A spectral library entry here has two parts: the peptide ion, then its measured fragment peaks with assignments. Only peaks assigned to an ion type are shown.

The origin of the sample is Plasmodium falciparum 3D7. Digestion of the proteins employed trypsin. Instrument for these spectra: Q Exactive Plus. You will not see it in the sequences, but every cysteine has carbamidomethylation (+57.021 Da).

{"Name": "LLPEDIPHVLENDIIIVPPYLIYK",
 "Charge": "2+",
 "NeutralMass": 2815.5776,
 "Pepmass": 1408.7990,
 "mzs": [110.072,129.103,136.076,147.113,227.102,233.129,235.120,261.125,310.177,334.188,342.130,358.176,455.216,471.262,568.295,584.345,681.380,743.387,747.406,796.460,856.474,893.516,915.487,992.591,1014.566,1068.605,1069.115,1105.665,1218.736,1295.695,1598.833,1711.926,1712.923,1803.016,1825.005,1924.086],
 "intensities": [2,4,10,2,2,2,7,2,8,4,15,5,7,12,4,15,5,4,8,6,3,100,4,9,10,4,8,3,4,6,6,4,5,5,7,21],
 "ann": ["immonium H","y1-H2O","immonium Y","y1","internal PE","internal PY-CO","internal PH","internal PY","y2","internal PHV","internal PED","internal PPY","internal LPED","internal PPYL","b5","internal PPYLI","b6","b13^2","internal PPYLIY","y6","b15^2","y7","b8","y8","b9","y18^2","y18^2+i","y9","y10","y22^2","b14","b15","b15+i","y15","b16","b17"]}
Probability correct: 99%